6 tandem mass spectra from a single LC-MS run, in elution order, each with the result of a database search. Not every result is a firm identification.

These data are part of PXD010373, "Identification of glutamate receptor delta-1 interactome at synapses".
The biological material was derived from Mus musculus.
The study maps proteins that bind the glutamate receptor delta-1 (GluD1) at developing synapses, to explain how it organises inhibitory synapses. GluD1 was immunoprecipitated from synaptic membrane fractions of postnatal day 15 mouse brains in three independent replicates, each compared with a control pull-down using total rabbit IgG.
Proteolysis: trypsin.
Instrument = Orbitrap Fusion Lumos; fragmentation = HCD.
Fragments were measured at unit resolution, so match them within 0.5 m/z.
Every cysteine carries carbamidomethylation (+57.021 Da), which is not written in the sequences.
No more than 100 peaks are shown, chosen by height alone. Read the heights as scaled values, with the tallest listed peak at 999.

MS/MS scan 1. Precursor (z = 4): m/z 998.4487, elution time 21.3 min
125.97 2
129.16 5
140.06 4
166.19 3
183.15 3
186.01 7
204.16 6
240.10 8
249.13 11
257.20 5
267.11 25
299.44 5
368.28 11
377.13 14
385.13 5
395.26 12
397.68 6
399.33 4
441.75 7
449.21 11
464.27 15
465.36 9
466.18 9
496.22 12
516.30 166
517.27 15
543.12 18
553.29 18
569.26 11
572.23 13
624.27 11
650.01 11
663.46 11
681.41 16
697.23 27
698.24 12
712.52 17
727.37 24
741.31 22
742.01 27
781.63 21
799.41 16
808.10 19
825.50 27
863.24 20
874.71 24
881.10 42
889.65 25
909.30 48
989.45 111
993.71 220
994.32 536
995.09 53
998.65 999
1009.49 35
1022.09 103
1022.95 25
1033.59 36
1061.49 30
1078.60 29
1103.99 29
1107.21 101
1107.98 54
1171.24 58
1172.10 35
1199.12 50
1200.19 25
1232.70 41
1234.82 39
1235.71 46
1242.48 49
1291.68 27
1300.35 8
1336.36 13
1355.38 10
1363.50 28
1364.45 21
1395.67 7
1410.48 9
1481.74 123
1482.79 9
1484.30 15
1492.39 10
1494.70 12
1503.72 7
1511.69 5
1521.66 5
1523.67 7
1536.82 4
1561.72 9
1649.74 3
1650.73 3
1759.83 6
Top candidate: EHQASQEAQQQQQQQGLSDQDSPDEKERSPEMHR picked at isotope +1
Estimated probability: 98%
PTMs: none; Calculated mass: 3988.7590 Da; Bonds covered: 15 of 33; Protein match: Transmembrane and coiled-coil domains protein 2 (Tmcc2, Q80W04)
Identified fragments: 572.23 [y4] | 650.01 [y10^2] | 799.41 [y13^2] | 1022.09 [y17^2] | 1078.60 [y18^2] | 1107.21 [y19^2] | 1171.24 [y20^2] | 909.30 [y23^3] | 1103.99 [y28^3] | 1199.12 [y31^3] | 267.11 [b2] | 395.26 [b3] | 553.29 [b5] | 681.41 [b6] | 1009.49 [b9] | 569.26 [b10^2] | 697.23 [b12^2] | 825.50 [b14^2] | 889.65 [b15^2] | 249.13 [b2-18] | 377.13 [b3-18] | 993.71 [parent-18^4]

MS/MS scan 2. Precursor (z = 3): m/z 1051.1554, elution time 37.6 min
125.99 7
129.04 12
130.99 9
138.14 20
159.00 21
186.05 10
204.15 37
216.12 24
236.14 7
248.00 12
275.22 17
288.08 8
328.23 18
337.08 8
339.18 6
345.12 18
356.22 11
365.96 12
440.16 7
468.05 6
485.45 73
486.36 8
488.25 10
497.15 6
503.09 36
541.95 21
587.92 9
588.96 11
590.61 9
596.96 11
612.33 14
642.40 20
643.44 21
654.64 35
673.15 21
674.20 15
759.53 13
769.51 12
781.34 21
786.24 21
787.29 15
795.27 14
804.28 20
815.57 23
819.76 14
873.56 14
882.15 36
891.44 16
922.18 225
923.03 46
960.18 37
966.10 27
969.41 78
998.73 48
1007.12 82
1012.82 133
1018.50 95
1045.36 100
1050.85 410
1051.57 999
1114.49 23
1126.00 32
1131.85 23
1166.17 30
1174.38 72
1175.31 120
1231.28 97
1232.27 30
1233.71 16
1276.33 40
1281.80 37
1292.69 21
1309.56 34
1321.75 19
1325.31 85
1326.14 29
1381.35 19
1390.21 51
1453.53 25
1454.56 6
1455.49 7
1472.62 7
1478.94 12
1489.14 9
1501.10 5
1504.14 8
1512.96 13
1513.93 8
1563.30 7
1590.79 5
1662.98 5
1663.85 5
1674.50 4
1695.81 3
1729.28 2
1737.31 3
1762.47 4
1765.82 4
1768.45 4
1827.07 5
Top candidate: SASQESTLSDDSTPPSSS(ph)PKIPGGPRQETK
Estimated probability: 75%
Not ruled out: SASQESTLSDDSTPPSS(ph)SPKIPGGPRQETK, 20%
Same sequence; the site is what is uncertain.
Protein match: Sterile alpha motif domain-containing protein 14 (Samd14, Q8K070)
Identified fragments under the best match: 248.00 [y2] | 969.41 [y9] | 485.45 [y9^2] | 541.95 [y10^2] | 654.64 [y12^2] | 781.34 [y14^2] | 922.18 [y17^2] | 1174.38 [y22^2] | 1231.28 [y23^2] | 1281.80 [y24^2] | 1325.31 [y25^2] | 1453.53 [y27^2] | 998.73 [y28^3] | 159.00 [b2] | 503.09 [b5] | 804.28 [b8] | 891.44 [b9] | 1309.56 [b13] | 1590.79 [b16] | 129.04 [y1-18] | 488.25 [y4-17] | 1007.12 [y19-18^2] | 1126.00 [y22-98^2] | 1276.33 [y25-98^2] | 356.22 [b4-18] | 673.15 [b7-18] | 786.24 [b8-18] | 130.99 [a2] | 1018.50 [parent-98^3] | 1045.36 [parent-18^3]

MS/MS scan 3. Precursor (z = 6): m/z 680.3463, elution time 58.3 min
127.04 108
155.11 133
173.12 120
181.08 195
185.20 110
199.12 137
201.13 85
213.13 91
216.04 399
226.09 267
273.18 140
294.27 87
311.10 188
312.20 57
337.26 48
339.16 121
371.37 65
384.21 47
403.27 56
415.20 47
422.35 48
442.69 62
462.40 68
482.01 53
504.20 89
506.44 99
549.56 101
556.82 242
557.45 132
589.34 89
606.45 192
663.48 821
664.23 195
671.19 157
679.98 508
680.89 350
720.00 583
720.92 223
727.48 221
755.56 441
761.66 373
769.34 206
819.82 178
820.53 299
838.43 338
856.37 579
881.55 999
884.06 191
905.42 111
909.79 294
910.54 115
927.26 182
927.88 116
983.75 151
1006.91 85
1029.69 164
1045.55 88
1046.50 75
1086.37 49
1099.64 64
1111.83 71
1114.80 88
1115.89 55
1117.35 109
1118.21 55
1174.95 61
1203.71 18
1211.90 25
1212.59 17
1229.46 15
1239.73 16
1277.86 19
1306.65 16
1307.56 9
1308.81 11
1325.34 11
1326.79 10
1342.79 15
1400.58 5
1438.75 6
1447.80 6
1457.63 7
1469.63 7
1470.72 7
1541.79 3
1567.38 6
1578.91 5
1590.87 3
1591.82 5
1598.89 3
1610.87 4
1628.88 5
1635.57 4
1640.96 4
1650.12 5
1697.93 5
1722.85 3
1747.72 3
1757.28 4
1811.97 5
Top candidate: SQGPALTASQSVHEQPTKGLSGFQEALNVTSHRVEMPR picked at isotope +2
Estimated probability: 85%
Not ruled out: SQGPALTASQSVHEQ(deam)PTKGLSGFQEALNVTSHRVEMPR picked at isotope +1, 5%
The 1 Da shift has two readings: isotope or deamidation.
PTMs: none; Calculated mass: 4074.0341 Da; Bonds covered: 17 of 37; Protein match: Traf2 and NCK-interacting protein kinase (Tnik, P83510)
Identified fragments under the best match: 403.27 [y3] | 506.44 [y8^2] | 556.82 [y9^2] | 606.45 [y10^2] | 663.48 [y11^2] | 720.00 [y12^2] | 755.56 [y13^2] | 884.06 [y15^2] | 1029.69 [y18^2] | 1086.37 [y19^2] | 1114.80 [y20^2] | 983.75 [y26^3] | 1117.35 [y30^3] | 1174.95 [y32^3] | 216.04 [b2] | 273.18 [b3] | 761.66 [b15^2] | 856.37 [b25^3] | 769.34 [y6-18] | 199.12 [b2-17] | 1099.64 [a12] | 819.82 [y22^3 or y14^2]

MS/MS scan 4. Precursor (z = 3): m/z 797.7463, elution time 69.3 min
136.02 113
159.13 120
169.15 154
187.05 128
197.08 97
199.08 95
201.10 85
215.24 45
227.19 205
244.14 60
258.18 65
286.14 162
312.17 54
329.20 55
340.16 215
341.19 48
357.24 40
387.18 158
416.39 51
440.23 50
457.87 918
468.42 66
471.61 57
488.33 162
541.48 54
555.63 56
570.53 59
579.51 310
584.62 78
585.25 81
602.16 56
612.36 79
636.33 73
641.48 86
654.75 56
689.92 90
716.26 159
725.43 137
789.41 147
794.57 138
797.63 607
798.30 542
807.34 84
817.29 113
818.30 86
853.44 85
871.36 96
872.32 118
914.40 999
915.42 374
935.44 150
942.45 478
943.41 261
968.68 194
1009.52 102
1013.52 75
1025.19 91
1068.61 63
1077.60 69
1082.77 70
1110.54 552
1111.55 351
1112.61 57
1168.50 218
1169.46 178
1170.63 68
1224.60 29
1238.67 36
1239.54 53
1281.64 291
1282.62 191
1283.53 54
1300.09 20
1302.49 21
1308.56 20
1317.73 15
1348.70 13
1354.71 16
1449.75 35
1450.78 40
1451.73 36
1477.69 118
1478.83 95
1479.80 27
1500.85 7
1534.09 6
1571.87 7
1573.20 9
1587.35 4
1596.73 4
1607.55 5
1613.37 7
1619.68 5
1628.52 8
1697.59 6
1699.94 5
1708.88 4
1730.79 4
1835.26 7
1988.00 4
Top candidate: AMRGIVN(deam)GAAPELPVPTGGPMAGAR
Estimated probability: 80%
Identified fragments: 602.16 [y6] | 716.26 [y8] | 817.29 [y9] | 914.40 [y10] | 457.87 [y10^2] | 1013.52 [y11] | 1110.54 [y12] | 555.63 [y12^2] | 612.36 [y13^2] | 1449.75 [y15] | 871.36 [b9] | 942.45 [b10] | 471.61 [b10^2] | 1168.50 [b12] | 584.62 [b12^2] | 1281.64 [b13] | 641.48 [b13^2] | 689.92 [b14^2] | 1477.69 [b15] | 1009.52 [b21^2] | 286.14 [y3-17] | 357.24 [y4-17] | 853.44 [b9-18] | 725.43 [y15^2 or b7-18] | 935.44 [b20-17^2 or b20-18^2] | 915.42 [y10 iso1] | 943.41 [b10 iso1] | 1111.55 [y12 iso1] | 1169.46 [b12 iso1] | 1282.62 [b13 iso1] | 1478.83 [b15 iso1]

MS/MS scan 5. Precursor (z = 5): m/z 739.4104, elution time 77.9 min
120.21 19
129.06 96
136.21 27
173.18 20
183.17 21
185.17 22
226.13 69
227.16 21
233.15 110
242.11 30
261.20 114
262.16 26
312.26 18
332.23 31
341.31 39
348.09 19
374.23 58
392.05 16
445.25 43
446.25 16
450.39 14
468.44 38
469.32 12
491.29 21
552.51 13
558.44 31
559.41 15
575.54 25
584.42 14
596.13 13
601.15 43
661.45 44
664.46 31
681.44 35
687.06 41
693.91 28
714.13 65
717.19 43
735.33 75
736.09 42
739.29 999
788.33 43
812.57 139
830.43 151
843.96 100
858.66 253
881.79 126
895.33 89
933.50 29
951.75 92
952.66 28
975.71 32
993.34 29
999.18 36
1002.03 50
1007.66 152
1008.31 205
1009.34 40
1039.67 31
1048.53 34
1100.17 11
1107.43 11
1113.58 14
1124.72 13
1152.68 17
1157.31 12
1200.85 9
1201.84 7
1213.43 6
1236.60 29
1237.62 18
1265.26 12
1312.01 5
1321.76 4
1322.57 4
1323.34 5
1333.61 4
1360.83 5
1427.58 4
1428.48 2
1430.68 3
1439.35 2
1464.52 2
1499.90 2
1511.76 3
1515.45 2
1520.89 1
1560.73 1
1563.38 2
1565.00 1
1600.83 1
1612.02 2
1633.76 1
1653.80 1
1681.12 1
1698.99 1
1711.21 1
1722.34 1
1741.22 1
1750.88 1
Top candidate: LFLAPKPAPILESSFKDRDHFQLGSLSHLLNAK picked at isotope +3
Estimated probability: 99%
PTMs: none; Calculated mass: 3689.0093 Da; Bonds covered: 17 of 32; Protein match: AP-3 complex subunit beta-2 (Ap3b2, Q9JME5)
Identified fragments: 332.23 [y3] | 558.44 [y5] | 348.09 [y6^2] | 895.33 [y8] | 1039.67 [y10] | 1152.68 [y11] | 693.91 [y18^3] | 1113.58 [y19^2] | 1157.31 [y20^2] | 1200.85 [y21^2] | 1265.26 [y22^2] | 843.96 [y22^3] | 881.79 [y23^3] | 951.75 [y25^3] | 1007.66 [y27^3] | 261.20 [b2] | 374.23 [b3] | 468.44 [b9^2] | 1048.53 [b10] | 999.18 [b27^3] | 129.06 [y1-18] | 233.15 [a2] | 735.33 [parent-18^5] | 120.21 [immonium F] | 559.41 [y5 iso1]

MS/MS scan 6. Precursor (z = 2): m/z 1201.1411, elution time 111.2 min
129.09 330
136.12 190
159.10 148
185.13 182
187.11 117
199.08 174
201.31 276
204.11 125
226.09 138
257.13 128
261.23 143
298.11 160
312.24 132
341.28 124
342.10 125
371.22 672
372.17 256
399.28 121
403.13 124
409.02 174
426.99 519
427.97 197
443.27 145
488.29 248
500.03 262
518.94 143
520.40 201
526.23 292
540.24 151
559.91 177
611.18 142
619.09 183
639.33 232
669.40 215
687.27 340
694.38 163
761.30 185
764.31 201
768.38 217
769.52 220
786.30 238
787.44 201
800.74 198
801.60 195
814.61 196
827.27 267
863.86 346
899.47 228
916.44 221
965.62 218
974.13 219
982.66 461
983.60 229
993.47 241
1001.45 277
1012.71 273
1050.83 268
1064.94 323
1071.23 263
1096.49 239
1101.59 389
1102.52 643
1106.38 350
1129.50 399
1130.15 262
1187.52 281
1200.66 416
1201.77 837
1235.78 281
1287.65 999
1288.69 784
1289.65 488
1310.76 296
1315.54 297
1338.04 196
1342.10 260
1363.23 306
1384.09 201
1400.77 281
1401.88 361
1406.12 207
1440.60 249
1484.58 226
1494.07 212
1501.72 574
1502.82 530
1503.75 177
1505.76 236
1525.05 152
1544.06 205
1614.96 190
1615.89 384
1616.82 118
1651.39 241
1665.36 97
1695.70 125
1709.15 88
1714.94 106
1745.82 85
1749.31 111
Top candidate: EMPSLEVITLSVNSVSTLEPVR picked at isotope +1
Estimated probability: 70%
Not ruled out: EMPSLEVITLSVN(deam)SVSTLEPVR, 20%
The 1 Da shift has two readings: isotope or deamidation.
Protein match: Cilia- and flagella-associated protein 410 (Cfap410, Q8C6G1)
Identified fragments under the best match: 371.22 [y3] | 1101.59 [y10] | 1287.65 [y12] | 1400.77 [y13] | 1501.72 [y14] | 1614.96 [y15] | 687.27 [b6] | 786.30 [b7] | 899.47 [b8] | 257.13 [y2-17] | 540.24 [b5-18] | 768.38 [b7-18] | 1288.69 [y12 iso1] | 1502.82 [y14 iso1]